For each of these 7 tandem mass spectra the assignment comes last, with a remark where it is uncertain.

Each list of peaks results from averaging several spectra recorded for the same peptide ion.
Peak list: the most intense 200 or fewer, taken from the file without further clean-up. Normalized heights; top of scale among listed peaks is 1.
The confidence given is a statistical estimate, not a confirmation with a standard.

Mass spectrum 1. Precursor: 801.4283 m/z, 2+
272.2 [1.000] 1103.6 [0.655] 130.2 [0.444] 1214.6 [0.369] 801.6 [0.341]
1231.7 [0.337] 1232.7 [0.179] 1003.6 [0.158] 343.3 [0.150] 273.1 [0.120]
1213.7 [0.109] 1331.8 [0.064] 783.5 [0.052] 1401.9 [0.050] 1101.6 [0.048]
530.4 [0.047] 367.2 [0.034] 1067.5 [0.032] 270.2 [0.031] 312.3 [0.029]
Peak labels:
1103.6,y10
1231.7,y11 +Q
1401.9,y13 +AV
272.2,b3 +SLA
1213.7,b12
130.2,y1-NH3
1214.6,y11-NH3
1067.5,b11-H2O
343.3,a4
1232.7,y11 M+1
What it could be:
  SLAVQTSNNLGQIEK (fairly high)
Modifications: none; Order not fixed by the main ion series: S1-L2, T6-Q12, I13-K15

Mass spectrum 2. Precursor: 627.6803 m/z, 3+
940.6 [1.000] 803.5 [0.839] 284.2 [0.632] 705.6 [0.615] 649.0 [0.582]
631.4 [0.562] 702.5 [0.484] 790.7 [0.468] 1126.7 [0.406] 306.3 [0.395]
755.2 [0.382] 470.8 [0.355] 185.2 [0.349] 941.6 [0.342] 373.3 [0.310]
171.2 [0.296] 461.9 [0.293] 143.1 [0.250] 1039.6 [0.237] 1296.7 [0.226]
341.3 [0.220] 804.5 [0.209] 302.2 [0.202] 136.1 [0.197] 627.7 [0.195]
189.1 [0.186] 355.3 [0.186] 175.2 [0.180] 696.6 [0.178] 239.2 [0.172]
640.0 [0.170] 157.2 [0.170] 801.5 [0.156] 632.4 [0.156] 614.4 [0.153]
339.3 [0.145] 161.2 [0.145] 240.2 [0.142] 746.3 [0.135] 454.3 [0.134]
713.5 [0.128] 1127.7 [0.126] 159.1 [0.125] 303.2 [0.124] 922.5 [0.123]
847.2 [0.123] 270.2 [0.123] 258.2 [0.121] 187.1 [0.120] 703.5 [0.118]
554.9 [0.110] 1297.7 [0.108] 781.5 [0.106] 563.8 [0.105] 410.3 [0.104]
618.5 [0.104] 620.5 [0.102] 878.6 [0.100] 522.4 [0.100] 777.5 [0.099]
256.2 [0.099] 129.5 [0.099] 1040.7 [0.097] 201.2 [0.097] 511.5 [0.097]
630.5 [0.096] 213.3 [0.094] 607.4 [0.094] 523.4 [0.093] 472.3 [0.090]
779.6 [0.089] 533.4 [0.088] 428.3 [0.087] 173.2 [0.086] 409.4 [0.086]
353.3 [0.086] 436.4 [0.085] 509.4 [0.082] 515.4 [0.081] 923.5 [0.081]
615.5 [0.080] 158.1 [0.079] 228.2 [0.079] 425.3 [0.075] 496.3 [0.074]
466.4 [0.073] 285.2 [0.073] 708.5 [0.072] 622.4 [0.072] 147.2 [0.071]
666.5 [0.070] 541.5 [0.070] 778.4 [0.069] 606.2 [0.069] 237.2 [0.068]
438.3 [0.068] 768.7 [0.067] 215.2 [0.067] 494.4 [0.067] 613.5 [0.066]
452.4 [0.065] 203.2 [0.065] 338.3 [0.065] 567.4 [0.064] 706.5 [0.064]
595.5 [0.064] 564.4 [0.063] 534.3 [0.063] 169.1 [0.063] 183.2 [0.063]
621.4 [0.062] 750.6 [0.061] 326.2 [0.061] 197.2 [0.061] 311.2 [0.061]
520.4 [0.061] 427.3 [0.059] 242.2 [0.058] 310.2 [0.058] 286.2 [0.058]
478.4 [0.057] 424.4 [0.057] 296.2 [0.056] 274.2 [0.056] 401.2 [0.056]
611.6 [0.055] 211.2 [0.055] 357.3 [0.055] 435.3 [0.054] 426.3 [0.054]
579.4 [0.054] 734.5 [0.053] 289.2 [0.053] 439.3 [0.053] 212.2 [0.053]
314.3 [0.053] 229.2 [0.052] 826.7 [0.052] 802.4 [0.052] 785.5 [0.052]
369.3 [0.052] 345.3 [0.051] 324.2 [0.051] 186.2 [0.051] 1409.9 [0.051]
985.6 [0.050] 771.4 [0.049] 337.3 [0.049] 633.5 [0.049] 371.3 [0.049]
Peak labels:
175.2,y1 +R
306.3,y2 +M
435.3,y3 +E
631.4,y5 +PV
702.5,y6 +A
803.5,y7 +T
940.6,y8 +H
1039.6,y9 +V
520.4,y9(2+)
1126.7,y10 +S
563.8,y10(2+)
620.5,y11(2+) +L
1296.7,y12 +G
649.0,y12(2+)
1409.9,y13 +I
705.6,y13(2+)
755.2,y14(2+) +V
790.7,y15(2+) +A
847.2,y16(2+) +I
189.1,b2 +ST
302.2,b3 +I
373.3,b4 +A
472.3,b5 +V
157.2,y1-H2O
289.2,y2-NH3
613.5,y5-H2O
785.5,y7-H2O
922.5,y8-H2O
511.5,y9-H2O(2+)
640.0,y12-H2O(2+)
696.6,y13-H2O(2+)
171.2,b2-H2O
284.2,b3-H2O
355.3,b4-H2O
454.3,b5-H2O
567.4,b6-H2O
779.6,b16-H2O(2+)
161.2,a2
470.8,y13(3+) or y8(2+)
614.4,y5-NH3 or a7
632.4,y5 M+1
703.5,y6 M+1
804.5,y7 M+1
941.6,y8 M+1
1040.7,y9 M+1
1127.7,y10 M+1
1297.7,y12 M+1
What it could be:
  STIAVIGLSVHTAPVEMR (high)
Modifications: none; Order not fixed by the main ion series: S1-T2, P14-V15

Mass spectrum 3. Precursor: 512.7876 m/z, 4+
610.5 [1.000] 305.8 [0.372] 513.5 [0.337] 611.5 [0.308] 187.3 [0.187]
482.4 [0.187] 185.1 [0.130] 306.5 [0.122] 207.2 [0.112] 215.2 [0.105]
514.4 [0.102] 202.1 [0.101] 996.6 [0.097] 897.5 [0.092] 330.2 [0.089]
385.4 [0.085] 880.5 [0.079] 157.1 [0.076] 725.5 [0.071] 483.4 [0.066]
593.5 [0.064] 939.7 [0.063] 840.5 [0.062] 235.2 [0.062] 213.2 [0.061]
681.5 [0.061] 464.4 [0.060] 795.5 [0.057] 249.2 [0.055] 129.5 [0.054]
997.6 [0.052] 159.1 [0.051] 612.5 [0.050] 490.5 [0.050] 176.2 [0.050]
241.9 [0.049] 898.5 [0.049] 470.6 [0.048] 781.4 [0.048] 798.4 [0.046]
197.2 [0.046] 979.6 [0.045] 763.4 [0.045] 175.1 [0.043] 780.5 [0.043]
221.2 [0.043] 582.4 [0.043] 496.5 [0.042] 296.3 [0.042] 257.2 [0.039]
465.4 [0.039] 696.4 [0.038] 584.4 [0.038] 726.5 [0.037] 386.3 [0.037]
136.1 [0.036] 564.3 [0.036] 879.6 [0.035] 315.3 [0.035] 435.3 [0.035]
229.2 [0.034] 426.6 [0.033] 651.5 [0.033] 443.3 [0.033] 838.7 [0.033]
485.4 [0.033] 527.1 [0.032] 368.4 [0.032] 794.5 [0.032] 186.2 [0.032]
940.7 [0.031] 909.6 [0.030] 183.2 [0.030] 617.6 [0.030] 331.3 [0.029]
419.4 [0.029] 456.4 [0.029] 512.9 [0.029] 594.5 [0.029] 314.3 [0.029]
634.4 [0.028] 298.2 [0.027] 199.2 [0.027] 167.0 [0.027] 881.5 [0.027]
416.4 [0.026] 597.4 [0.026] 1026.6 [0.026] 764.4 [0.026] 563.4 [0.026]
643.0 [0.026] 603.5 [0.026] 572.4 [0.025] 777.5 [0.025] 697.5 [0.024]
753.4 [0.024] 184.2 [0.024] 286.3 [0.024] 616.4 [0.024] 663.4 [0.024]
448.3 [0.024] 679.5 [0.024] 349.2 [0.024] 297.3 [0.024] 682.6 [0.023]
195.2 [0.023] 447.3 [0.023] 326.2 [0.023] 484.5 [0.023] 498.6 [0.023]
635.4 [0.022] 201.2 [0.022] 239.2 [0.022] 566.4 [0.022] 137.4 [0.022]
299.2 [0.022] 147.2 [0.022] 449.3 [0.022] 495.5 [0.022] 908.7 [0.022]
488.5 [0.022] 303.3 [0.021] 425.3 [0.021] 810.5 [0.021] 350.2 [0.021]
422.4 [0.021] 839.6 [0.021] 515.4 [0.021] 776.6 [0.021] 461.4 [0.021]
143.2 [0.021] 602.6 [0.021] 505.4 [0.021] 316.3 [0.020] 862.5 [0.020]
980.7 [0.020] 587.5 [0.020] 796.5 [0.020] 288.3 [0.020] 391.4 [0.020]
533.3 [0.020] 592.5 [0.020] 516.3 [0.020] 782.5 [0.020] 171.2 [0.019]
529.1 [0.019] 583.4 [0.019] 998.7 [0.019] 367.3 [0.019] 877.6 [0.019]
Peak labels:
147.2,y1 +K
303.3,y2 +R
416.4,y3 +I
610.5,y5 +PP
305.8,y5(2+)
725.5,y6 +D
838.7,y7 +L
939.7,y8 +T
202.1,b2 +SN
207.2,b4(2+) +NP
798.4,b7 +HTF
897.5,b8 +V
996.6,b9 +V
592.5,y5-H2O
185.1,b2-NH3
611.5,y5 M+1
726.5,y6 M+1
839.6,y7 M+1
898.5,b8 M+1
940.7,y8 M+1
997.6,b9 M+1
What it could be:
  SNNPHTFVVITLDPPIRK (high)
Modifications: none; Organism: Zea mays; Order not fixed by the main ion series: S1-N2, N3-P4, H5-F7

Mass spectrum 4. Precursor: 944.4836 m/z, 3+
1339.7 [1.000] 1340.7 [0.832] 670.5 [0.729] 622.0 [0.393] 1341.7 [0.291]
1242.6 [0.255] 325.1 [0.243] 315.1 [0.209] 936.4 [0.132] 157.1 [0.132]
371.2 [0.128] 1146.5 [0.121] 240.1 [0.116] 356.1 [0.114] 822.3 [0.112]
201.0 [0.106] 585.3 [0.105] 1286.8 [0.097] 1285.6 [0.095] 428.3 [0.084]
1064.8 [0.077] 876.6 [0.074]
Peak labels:
822.3,y7
1339.7,y12
670.5,y12(2+)
157.1,b2 +VG
1064.8,y18-H2O(2+)
622.0,y11(2+) or b11(2+)
936.4,y16-NH3(2+) or y16-H2O(2+)
1242.6,y11 or b11
1340.7,y12 M+1
What it could be:
  VGQ[Deamidated]EASLEQWLLHPPPLLAGEDQFR (very low)
  VGQEASLEQ[Deamidated]WLLHPPPLLAGEDQFR (very low)
  VGQEASLEQWLLHPPPLLAGEDQ[Deamidated]FR (very low)
The fragments leave the site open.

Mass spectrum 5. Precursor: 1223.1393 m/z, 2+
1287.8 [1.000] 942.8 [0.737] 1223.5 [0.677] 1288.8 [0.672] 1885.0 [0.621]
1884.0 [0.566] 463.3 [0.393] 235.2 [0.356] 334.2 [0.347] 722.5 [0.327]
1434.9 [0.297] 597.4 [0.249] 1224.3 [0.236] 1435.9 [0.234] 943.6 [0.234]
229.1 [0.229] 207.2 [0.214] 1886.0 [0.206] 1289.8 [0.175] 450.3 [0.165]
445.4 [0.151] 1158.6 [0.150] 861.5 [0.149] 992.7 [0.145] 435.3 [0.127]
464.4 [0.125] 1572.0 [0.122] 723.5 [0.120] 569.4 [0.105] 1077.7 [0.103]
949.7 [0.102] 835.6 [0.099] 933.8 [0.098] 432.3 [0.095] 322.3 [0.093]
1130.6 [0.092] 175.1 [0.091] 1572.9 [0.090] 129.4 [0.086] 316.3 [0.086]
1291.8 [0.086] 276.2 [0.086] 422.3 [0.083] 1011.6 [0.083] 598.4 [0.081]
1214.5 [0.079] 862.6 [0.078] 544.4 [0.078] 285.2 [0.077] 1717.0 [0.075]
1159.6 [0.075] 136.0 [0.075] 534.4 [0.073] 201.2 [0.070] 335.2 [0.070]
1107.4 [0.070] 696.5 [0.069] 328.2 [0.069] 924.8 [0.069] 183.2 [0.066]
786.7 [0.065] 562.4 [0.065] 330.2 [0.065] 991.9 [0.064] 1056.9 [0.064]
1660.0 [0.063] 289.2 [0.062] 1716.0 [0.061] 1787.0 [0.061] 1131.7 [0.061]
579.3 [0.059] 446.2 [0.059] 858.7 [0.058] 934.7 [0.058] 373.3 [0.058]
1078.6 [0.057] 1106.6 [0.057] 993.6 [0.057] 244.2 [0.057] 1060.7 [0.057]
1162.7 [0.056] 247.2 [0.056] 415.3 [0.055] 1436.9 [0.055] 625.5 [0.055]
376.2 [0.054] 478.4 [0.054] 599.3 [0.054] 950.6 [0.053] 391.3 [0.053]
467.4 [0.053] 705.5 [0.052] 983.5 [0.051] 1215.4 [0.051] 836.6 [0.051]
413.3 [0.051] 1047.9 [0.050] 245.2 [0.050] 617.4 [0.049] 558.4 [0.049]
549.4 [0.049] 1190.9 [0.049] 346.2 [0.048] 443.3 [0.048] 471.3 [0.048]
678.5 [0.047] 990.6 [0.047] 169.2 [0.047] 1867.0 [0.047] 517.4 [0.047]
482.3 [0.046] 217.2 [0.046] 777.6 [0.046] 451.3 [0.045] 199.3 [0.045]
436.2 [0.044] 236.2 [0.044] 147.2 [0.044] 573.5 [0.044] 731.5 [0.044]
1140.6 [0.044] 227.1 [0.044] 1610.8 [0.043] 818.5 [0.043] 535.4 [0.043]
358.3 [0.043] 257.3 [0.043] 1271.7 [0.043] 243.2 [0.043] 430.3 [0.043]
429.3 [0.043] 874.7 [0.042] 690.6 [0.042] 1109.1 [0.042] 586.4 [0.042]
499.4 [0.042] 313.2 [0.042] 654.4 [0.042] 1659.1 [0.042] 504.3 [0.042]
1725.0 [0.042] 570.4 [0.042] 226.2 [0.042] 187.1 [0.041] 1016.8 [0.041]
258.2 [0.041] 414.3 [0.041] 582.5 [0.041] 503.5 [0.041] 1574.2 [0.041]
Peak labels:
175.1,y1 +R
322.3,y2 +F
478.4,y4 +GV
625.5,y5 +F
722.5,y6 +P
835.6,y7 +L
949.7,y8 +N
1077.7,y9 +Q
1190.9,y10 +I
1287.8,y11 +P
1434.9,y12 +F
1572.0,y13 +H
1716.0,y15 +GS
1787.0,y16 +A
1884.0,y17 +P
942.8,y17(2+)
235.2,b2 +SF
334.2,b3 +V
463.3,b4 +E
562.4,b5 +V
1011.6,b10
1158.6,b11 +F
1610.8,b15
705.5,y6-NH3
1060.7,y9-NH3
1867.0,y17-NH3
933.8,y17-H2O(2+)
217.2,b2-H2O
316.3,b3-H2O
445.4,b4-H2O
544.4,b5-H2O
1140.6,b11-H2O
207.2,a2
435.3,a4
534.4,a5
983.5,a10
1130.6,a11
446.2,b4-H2O M+1
464.4,b4 M+1
723.5,y6 M+1
836.6,y7 M+1
950.6,y8 M+1
1078.6,y9 M+1
1159.6,b11 M+1
1288.8,y11 M+1
1435.9,y12 M+1
1572.9,y13 M+1
1717.0,y15 M+1
1885.0,y17 M+1
What it could be:
  SFVEVPAGSHFPIQNLPFGVFR (high)
Modifications: none; Order not fixed by the main ion series: S1-F2, G8-S9, G19-V20

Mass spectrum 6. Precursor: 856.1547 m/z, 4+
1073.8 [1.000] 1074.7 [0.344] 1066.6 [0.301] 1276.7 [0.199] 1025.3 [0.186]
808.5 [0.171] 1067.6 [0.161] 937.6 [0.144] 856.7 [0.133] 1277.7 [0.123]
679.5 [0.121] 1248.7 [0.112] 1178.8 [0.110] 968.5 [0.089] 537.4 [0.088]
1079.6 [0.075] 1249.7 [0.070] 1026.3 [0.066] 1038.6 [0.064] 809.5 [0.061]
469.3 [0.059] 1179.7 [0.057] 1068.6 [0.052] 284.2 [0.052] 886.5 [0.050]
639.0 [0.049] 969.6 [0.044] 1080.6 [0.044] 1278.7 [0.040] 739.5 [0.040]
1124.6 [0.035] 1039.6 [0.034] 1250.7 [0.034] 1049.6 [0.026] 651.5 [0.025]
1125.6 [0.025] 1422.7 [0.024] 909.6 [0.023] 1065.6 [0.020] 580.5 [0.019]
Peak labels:
580.5,y4
1079.6,y9
1422.7,y12 +EDV
1025.3,y17(2+)
1073.8,y18(2+) +P
537.4,b5
679.5,b7 +AA
808.5,b8 +E
937.6,b9 +E
469.3,b9(2+)
1066.6,b10 +E
639.0,b12(2+) +PL
1049.6,b10-NH3
1038.6,a10
1248.7,a12
1178.8,y20(2+) or y10
1276.7,b12 or y11-NH3
809.5,b8 M+1
1067.6,b10 M+1
1080.6,y9 M+1
What it could be:
  RPPADAAEEEPLPPWLTEEDVGHFASEFER (fairly high)
Modifications: none; Order not fixed by the main ion series: R1-D5, P11-L12, P14-E18, E19-V21, G22-S26, E27-R30

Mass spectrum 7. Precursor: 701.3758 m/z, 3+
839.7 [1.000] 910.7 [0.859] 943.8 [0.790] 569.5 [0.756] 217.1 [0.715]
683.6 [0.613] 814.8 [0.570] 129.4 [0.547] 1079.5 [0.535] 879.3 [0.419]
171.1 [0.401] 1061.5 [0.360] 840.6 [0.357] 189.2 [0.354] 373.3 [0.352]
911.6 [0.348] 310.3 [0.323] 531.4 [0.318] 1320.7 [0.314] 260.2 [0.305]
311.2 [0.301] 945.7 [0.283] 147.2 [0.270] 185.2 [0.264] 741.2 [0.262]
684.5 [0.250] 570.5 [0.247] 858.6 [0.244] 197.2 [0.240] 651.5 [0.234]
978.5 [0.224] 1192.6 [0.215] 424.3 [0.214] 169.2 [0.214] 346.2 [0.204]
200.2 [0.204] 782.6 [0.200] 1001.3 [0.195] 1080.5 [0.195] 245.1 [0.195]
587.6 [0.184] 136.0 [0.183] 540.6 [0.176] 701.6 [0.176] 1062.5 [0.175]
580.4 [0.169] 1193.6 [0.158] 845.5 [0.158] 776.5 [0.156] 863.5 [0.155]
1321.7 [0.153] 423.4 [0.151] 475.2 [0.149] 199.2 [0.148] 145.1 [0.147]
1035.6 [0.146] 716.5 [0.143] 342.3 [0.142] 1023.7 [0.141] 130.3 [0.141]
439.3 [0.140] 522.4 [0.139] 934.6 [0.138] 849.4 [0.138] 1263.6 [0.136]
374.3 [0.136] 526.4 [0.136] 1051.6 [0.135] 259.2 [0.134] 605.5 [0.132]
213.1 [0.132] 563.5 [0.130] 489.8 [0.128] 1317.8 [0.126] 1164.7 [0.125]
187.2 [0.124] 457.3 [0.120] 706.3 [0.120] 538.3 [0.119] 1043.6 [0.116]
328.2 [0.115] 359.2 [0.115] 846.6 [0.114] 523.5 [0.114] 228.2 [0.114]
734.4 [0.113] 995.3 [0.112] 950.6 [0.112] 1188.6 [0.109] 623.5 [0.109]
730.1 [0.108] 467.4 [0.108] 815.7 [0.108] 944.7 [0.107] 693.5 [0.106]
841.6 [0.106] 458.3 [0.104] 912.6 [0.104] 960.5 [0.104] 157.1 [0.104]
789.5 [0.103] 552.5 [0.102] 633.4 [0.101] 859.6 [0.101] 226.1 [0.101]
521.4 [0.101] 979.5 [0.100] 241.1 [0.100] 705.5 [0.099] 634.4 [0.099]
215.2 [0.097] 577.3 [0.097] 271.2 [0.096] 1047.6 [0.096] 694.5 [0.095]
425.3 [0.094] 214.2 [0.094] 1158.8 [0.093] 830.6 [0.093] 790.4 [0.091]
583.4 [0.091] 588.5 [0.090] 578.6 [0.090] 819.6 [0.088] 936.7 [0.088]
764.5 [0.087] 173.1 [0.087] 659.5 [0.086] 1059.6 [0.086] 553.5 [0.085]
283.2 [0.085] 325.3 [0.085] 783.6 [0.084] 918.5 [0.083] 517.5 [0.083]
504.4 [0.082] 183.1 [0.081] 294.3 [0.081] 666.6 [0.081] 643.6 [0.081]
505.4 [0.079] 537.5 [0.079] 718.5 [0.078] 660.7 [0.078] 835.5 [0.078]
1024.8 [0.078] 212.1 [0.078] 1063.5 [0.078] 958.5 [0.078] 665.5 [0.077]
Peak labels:
147.2,y1 +K
260.2,y2 +I
373.3,y3 +I
569.5,y5 +PV
683.6,y6 +N
782.6,y7 +V
839.7,y8 +G
910.7,y9 +A
1023.7,y10 +L
705.5,y13(2+) +RET
741.2,y14(2+) +A
814.8,y15(2+) +F
879.3,y16(2+) +E
943.8,y17(2+) +E
1001.3,y18(2+) +D
217.1,b2 +TD
346.2,b3 +E
475.2,b4 +E
849.4,b7 +FAR
978.5,b8 +E
489.8,b8(2+)
1079.5,b9 +T
540.6,b9(2+)
1192.6,b10 +L
1263.6,b11 +A
1320.7,b12 +G
665.5,y6-H2O
764.5,y7-H2O
328.2,b3-H2O
960.5,b8-H2O
1061.5,b9-H2O
531.4,b9-H2O(2+)
189.2,a2
570.5,y5 M+1
684.5,y6 M+1
783.6,y7 M+1
840.6,y8 M+1
911.6,y9 M+1
979.5,b8 M+1
1024.8,y10 M+1
1062.5,b9-H2O M+1
1080.5,b9 M+1
1193.6,b10 M+1
1321.7,b12 M+1
What it could be:
  TDEEFARETLAGVNPVIIK (high)
Modifications: none; Order not fixed by the main ion series: P15-V16

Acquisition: Origin (species): Zea mays. Which fragmentation method? HCD. Expect fragment mass errors of up to 0.5 m/z.